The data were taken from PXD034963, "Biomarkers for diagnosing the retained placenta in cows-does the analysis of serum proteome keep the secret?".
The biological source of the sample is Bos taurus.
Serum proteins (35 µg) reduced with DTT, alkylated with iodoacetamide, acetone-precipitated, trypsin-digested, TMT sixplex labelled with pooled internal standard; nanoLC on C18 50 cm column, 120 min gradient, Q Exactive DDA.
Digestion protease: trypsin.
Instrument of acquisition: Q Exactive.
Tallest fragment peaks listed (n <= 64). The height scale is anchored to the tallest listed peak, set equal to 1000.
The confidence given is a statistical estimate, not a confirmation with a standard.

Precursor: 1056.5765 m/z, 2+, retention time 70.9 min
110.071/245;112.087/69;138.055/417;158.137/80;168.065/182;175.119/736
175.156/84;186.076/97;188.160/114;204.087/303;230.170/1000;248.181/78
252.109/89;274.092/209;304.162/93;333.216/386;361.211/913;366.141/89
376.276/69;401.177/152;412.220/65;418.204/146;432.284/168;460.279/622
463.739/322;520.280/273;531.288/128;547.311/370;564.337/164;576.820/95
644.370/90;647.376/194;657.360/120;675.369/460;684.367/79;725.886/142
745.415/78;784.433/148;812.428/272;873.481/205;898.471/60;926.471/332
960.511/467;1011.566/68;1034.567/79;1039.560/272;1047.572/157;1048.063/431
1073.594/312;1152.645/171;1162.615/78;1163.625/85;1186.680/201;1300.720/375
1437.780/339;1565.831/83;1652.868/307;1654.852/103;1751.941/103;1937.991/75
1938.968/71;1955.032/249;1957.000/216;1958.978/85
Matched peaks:
y1 175.119
y2 304.162
y3 418.204
y4 531.288
y5 644.370
y6 745.415
y8 873.481
y9 960.511
y10 1073.594
y11 1186.680
y12 1300.720
y13 1437.780
y14 1565.831
y15 1652.868
y16 1751.941
b1 361.211
b2 460.279
b3 547.311
b4 675.369
b5 812.428
b6 926.471
b7 1039.560
b8 1152.645
b8 2+ 576.820
b11 2+ 684.367
y3-NH3 401.177
b4-H2O 657.360
b12-H2O 2+ 725.886
a1 333.216
a2 432.284
a4 647.376
a5 784.433
a6 898.471
a7 1011.566
precursor-H2O 2+ 1047.572
precursor-NH3 2+ 1048.063
HN internal 252.109
imm(H) 110.071
imm(R-NH3) 112.087
tag ion 230.170
Assignment: (tmt)-MVSQHNLISGATLINER, confident, 99%
Modified residues: a TMT 6/10/11-plex tag on the N-terminus; Chemical formula: C87[13C]4H155N26[15N]O28S; Calculated monoisotopic mass: 2111.1360 Da; Error: +1.2 ppm; Explained intensity: 75%; Cleavages seen: 15 of 16; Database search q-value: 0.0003; Protein: Haptoglobin (HP, Q2TBU0); Protein positions: 174-190; Taxon: Bos taurus; Neutral mass: 2111.138 Da